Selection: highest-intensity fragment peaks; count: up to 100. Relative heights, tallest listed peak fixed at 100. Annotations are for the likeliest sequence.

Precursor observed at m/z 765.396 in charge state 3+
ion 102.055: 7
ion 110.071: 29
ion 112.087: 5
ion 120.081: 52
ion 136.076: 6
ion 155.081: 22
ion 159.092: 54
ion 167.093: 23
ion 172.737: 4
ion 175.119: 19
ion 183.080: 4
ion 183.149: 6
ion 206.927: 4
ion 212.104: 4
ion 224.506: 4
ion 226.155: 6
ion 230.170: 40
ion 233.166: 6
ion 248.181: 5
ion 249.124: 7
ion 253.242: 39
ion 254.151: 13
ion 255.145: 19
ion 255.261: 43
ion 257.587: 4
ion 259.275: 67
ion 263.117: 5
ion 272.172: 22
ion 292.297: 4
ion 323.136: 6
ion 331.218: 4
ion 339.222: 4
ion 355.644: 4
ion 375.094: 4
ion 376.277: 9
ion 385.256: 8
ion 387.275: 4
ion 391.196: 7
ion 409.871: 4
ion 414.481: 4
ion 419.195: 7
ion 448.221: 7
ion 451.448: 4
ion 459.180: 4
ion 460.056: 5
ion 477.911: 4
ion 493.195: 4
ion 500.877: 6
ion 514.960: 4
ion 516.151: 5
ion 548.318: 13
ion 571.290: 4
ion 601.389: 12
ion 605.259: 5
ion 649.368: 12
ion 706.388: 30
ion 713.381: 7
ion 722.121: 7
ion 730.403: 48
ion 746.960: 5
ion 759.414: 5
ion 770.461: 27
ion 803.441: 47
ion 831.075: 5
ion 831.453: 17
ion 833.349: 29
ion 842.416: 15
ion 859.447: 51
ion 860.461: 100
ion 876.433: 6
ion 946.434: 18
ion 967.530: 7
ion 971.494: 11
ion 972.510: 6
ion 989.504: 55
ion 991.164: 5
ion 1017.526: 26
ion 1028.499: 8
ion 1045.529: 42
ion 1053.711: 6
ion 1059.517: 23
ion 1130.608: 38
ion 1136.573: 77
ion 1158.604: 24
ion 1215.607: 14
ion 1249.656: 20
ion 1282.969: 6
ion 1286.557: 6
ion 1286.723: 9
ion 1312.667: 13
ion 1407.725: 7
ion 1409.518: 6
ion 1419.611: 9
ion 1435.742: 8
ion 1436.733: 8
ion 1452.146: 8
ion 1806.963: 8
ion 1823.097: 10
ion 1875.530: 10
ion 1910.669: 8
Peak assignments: 102.055 is imm E; 112.087 is imm R-17; 120.081 is imm F; 136.076 is imm Y; 155.081 is int GP; 159.092 is imm W; 175.119 is y1; 212.104 is int GPG; 230.170 is intact tag; 255.145 is y2-17; 272.172 is y2; 385.256 is y3; 419.195 is int PGTY; 548.318 is y4; 571.290 is b8-17^2; 649.368 is y5; 706.388 is y6; 713.381 is b5-17; 730.403 is b5; 803.441 is y7; 831.453 is a6; 842.416 is b6-17; 859.447 is b6; 860.461 is y8; 971.494 is y9-18; 989.504 is y9; 1017.526 is a7; 1028.499 is b7-17; 1045.529 is b7; 1130.608 is a8; 1136.573 is y10; 1158.604 is b8; 1249.656 is y11; 1435.742 is y12; 1436.733 is y12 13C
Candidate: [TMT6plex]-RTAGDEWLFEGPGTYIPR (99%)
Chemical formula: C102[13C]4H157N26[15N]O30; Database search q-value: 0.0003; Neutral mass: 2293.166 Da; Residues the ladder does not order: R1-D5

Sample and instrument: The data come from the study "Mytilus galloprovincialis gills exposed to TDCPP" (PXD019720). The sample under study is from Mytilus galloprovincialis. The sample: run type: fraction series; material: gills; mixed conditions: control, solvent control (acetone) and TDCPP 10 µg/L at 7 and 28 days; extract: high pH reversed-phase peptide fraction; fraction: fraction 5. Protease used: trypsin. Note that the instrument was LTQ Orbitrap Elite.